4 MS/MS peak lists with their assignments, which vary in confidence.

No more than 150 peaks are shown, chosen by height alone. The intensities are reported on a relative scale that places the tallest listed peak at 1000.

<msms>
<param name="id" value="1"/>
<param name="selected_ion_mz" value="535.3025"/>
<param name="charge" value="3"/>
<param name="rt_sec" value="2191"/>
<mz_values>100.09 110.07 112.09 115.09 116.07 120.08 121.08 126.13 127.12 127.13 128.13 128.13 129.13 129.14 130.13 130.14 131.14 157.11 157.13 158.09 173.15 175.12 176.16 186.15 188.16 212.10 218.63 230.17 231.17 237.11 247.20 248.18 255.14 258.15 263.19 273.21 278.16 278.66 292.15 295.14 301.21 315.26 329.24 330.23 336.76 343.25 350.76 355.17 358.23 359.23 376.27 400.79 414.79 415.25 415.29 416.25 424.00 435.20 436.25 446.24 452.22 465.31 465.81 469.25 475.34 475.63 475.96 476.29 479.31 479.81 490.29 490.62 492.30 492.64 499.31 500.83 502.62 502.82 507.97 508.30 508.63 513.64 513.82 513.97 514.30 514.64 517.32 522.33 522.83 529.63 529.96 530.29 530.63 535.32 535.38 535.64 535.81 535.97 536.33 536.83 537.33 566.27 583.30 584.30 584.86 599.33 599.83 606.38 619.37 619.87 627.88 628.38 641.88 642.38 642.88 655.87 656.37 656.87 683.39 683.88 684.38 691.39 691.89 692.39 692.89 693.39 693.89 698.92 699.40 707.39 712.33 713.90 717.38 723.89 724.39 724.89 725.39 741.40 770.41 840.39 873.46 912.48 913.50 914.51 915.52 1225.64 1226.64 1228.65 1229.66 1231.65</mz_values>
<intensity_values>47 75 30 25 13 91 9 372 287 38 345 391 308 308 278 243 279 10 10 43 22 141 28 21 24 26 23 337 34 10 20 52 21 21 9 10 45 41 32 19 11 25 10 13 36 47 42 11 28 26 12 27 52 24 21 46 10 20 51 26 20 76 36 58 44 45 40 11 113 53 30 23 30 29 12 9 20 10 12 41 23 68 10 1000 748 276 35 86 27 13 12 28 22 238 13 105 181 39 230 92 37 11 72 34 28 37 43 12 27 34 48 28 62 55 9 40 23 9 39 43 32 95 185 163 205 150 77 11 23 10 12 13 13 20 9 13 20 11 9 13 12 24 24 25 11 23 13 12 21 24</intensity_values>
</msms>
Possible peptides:
#1 (tmt)-LK(tmt)QENPNM(ox)R, probability 0.75
Observed mass: 1602.886 Da
Assigned peaks: imm R-17 112.09, tag reporter 126.13, tag reporter 127.12, tag reporter 127.13, tag reporter 128.13, tag reporter 128.13, tag reporter 129.13, tag reporter 129.14, tag reporter 130.13, tag reporter 130.14, tag reporter 131.14, y1-18 157.11, y1-17 158.09, y1 175.12, cleaved tag 230.17, cleaved tag+i 231.17, y2-64 258.15, a1 315.26, b1 343.25, b2^2 350.76, b3^2 414.79, b3^2+i 415.29, y4-64 469.25, b4^2 479.31, b4^2+i 479.81, prec-64^3 513.97, prec-64^3+i 514.30, prec-64^3+2i 514.64, prec-17^3 529.63, prec-17^3+i 529.96, y5-64 583.30, y5-64+i 584.30, b6^2 584.86, b7^2 641.88, b7^2+i 642.38, b7^2+2i 642.88, y6-64 712.33, y7-64 840.39

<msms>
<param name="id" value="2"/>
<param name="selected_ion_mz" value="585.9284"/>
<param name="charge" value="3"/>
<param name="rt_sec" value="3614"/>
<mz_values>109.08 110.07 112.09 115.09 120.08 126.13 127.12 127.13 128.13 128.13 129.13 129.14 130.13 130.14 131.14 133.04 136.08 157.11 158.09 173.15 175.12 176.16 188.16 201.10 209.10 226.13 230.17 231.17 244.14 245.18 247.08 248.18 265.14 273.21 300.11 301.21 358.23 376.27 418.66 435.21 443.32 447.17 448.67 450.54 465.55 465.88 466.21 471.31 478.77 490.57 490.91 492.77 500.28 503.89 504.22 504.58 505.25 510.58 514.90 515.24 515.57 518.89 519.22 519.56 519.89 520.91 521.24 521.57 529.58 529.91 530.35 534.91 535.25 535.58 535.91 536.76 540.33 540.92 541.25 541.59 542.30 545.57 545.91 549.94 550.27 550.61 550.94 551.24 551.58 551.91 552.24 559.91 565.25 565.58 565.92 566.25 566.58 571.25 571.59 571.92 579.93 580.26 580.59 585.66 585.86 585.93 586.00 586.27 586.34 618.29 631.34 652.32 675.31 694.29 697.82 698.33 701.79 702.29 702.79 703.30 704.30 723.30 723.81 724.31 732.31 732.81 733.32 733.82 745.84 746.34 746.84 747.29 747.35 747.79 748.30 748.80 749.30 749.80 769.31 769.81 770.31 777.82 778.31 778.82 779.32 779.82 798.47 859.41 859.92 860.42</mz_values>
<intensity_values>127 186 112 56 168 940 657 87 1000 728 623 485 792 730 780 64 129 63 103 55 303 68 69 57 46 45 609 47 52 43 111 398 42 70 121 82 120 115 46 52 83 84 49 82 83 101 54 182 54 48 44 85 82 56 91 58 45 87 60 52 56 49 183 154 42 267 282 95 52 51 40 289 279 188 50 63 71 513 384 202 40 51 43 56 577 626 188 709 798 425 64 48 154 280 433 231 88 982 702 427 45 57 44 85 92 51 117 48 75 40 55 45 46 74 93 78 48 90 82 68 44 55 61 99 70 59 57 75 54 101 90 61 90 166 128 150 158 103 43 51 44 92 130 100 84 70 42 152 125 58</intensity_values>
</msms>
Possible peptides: not identified
Observed mass: 1754.763 Da

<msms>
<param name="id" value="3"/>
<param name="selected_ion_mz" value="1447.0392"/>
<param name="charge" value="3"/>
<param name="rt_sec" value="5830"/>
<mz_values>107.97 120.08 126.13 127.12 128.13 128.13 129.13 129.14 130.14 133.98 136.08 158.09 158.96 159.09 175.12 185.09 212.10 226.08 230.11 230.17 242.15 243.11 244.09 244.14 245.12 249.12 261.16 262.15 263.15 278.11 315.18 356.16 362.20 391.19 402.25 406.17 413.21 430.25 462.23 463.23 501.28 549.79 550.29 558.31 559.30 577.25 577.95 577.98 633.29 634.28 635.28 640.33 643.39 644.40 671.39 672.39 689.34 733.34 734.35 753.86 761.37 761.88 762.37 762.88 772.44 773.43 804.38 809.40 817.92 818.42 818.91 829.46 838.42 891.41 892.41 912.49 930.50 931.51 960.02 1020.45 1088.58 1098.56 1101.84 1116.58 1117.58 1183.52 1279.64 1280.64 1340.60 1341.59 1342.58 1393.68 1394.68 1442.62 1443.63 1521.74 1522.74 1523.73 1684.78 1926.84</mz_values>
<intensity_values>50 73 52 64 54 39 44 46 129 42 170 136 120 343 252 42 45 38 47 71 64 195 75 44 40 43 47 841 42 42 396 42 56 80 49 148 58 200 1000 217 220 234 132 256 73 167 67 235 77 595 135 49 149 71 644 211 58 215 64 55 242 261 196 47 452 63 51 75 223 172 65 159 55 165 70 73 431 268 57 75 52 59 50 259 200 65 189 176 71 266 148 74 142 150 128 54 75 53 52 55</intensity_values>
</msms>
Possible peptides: no reliable match
Observed mass: 4338.096 Da

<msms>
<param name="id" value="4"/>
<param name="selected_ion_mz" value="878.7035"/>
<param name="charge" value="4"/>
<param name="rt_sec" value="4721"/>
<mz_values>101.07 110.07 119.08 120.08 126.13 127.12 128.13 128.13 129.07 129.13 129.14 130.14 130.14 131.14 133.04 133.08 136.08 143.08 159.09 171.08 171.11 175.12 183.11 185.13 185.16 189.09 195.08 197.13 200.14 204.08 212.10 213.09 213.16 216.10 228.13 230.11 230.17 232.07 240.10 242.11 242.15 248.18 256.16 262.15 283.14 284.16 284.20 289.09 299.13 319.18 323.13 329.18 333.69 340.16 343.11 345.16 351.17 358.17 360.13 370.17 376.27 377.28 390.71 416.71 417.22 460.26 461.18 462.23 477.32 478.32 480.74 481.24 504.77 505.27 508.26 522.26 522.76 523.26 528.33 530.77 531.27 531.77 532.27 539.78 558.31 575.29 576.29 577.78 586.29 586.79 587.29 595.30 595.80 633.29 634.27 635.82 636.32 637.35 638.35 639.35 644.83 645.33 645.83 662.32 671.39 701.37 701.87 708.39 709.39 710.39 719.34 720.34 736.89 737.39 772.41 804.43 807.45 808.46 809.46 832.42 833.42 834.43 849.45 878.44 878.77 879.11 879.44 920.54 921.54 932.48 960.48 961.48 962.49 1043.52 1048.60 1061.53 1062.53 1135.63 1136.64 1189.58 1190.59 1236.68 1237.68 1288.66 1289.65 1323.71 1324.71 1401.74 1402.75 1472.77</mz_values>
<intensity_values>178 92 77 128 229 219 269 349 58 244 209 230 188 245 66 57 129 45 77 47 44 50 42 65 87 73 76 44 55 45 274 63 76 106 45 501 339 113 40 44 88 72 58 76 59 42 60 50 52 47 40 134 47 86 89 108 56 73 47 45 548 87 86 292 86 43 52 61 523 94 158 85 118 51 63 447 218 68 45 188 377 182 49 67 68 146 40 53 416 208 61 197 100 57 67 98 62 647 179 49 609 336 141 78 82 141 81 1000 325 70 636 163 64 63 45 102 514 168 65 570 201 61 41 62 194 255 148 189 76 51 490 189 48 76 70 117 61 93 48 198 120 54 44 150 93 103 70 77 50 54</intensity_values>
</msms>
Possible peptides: unknown
Observed mass: 3510.785 Da

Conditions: This sample is of Mus musculus origin. Sample details: material: CD4+ T cell blasts; extract: streptavidin affinity purification; mixed: p110δ-AviTag vs control pull-down, unstimulated vs TCR-stimulated. Enzyme: trypsin. Data were collected with HCD fragmentation on Q Exactive Plus.